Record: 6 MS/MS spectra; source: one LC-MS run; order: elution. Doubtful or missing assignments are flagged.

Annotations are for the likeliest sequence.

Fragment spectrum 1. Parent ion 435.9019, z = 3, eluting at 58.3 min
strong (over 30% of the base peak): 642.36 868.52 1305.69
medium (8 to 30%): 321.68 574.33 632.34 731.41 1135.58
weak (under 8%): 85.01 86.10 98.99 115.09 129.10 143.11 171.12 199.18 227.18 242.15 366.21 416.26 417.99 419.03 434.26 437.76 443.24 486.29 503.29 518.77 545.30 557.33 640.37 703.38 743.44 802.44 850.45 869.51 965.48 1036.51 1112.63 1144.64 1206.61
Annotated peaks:
y5 574.33
y6 +E 703.38
y7 +F 850.45
y8 +D 965.48
y9 +A 1036.51
y9++ 518.77
y10 +V 1135.58
y11 +A 1206.61
b2 +VA 171.12
y1-H2O 129.10
parent 1305.69
Rank 1: VAVADFEPMKAK (probable, 90%)

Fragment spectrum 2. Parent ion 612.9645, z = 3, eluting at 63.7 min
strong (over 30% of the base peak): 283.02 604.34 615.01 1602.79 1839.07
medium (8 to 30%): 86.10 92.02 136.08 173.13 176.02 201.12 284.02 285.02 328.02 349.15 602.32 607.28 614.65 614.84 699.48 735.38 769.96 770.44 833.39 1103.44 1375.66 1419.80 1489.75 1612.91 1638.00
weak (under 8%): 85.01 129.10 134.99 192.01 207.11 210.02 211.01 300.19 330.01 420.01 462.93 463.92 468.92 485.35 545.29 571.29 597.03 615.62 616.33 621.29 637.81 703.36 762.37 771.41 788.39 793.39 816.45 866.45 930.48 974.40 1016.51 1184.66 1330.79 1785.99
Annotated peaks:
y5 621.29
y7 +PD 833.39
y11++ 637.81
y12 +T 1375.66
y14 +NL 1602.79
b3 +AYN 349.15
b14++ 788.39
y14-NH3++ 793.39
a2 207.11
imm(L/I) 86.10
imm(Y) 136.08
Rank 1: AYNLTAVRDPDEMVSR (probable, 90%)

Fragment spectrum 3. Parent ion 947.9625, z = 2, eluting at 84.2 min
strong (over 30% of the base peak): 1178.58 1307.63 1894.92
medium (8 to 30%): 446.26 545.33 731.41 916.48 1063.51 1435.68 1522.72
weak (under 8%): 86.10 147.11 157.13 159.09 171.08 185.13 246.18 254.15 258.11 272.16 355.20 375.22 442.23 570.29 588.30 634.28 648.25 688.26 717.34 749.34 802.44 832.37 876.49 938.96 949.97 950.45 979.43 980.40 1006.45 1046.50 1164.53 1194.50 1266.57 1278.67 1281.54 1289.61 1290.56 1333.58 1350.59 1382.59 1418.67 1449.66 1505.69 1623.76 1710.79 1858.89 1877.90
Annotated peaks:
y1 +K 147.11
y2 +V 246.18
y3 +E 375.22
y4 +A 446.26
y5 +V 545.33
y6 +W 731.41
y7 +A 802.44
y8 +N 916.48
y10 +DF 1178.58
y11 +E 1307.63
y12 +Q 1435.68
y13 +S 1522.72
y14 +T 1623.76
y15 +S 1710.79
b2 +AI 185.13
b3 +S 272.16
b6 +TSQ 588.30
b7 +E 717.34
b8 +D 832.37
b9 +F 979.43
b11 +NA 1164.53
b12 +W 1350.59
b13 +V 1449.66
y11-H2O 1289.61
y12-NH3 1418.67
y13-NH3 1505.69
b3-H2O 254.15
b4-H2O 355.20
b5-H2O 442.23
b6-H2O 570.29
b12-NH3 1333.58
a2 157.13
parent-H2O++ 938.96
parent 1894.92
imm(L/I) 86.10
imm(W) 159.09
Rank 1: AISTSQEDFNAWVAEVK (confident, 99%)

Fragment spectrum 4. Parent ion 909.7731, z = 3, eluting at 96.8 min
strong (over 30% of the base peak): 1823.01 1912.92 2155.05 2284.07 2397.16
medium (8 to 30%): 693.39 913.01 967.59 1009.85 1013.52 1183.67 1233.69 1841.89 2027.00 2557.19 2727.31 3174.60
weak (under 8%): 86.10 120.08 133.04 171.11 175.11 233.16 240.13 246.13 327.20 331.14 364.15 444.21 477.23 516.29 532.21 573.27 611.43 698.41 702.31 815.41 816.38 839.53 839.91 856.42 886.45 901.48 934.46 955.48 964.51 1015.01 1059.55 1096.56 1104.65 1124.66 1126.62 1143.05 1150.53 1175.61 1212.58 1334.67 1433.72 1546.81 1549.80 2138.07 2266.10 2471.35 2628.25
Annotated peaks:
y5 693.39
y7 +RD 964.51
y12 1549.80
y13++ +E 839.91
y14 +Y 1841.89
y15 +A 1912.92
y16++ +I 1013.52
y17 +E 2155.05
y18 +E 2284.07
y19 +L 2397.16
y20 +C[+57.0215] 2557.19
y21 +A 2628.25
b2 +VA 171.11
b3 +C[+57.0215] 331.14
b5 +LE 573.27
b6 +E 702.31
b7 +I 815.41
b8 +A 886.45
b20++ 1212.58
y9-NH3 1175.61
y18-H2O 2266.10
parent 2727.31
internal AYE 364.15
imm(L/I) 86.10
imm(C(cam)) 133.04
Rank 1: VAC[+57.0215]LEEIAYENGWIDRDYLLER (confident, 99%)

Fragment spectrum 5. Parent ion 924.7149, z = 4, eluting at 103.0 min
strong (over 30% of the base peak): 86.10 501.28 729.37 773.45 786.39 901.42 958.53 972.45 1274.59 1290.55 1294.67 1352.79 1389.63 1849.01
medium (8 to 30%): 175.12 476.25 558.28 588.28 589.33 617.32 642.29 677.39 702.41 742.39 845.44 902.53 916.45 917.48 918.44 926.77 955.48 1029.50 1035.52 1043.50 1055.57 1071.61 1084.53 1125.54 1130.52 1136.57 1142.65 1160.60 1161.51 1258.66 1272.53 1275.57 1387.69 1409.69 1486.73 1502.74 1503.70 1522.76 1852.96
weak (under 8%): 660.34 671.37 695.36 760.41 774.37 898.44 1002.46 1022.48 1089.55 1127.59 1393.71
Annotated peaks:
y1 +R 175.12
y4 +TEA 476.25
y5 +L 589.33
y6 +I 702.41
y7 +A 773.45
y9 +GQ 958.53
y10 +L 1071.61
y11 +A 1142.65
y13 +PL 1352.79
y22++ 1160.60
imm(L/I) 86.10
Rank 1: QLDC[+57.0215]AAPLWGTYHYAGHEATTPLALGQAILTEAR (possible, 45%); else QLDC[+57.0215]AAPLWGTYHYAGHEATTPLALGQAIITEAR (possible, 45%)
The sequence fits with Ile and with Leu.

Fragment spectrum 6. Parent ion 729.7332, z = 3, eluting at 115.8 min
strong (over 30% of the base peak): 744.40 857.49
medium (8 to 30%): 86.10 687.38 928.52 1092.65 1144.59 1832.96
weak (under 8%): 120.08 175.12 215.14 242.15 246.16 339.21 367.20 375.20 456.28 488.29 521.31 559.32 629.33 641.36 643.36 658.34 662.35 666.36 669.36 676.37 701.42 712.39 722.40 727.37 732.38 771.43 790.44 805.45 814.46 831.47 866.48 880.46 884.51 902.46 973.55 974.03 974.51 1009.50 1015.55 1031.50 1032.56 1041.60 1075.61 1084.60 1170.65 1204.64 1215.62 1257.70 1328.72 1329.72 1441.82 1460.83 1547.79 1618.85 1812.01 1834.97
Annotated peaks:
y1 +R 175.12
y6 662.35
y7 +K 790.44
y10 +ATL 1075.61
y11 +E 1204.64
y14 +DDI 1547.79
y15 +A 1618.85
y16++ +L 866.48
y17 +T 1832.96
b3 +GAI 242.15
b5 +IT 456.28
imm(L/I) 86.10
Rank 1: GAIITLADDIEATLKASEISR (confident, 99%)
Probable second peptide in the scan: IKGITEEIMEIALGQALEAR/3 at m/z 729.07, with y3 375.20, y4 488.29, y5 559.32, y6 687.38, y7 744.40, b7 771.43, y8 857.49, b8 884.51, y9 928.52, b9 1015.55, b10 1144.59, y11 1170.65, b12 1328.72

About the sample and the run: The sample is from Pseudomonas fluorescens. The peptides result from digestion with trypsin. Instrument of acquisition: TripleTOF 6600.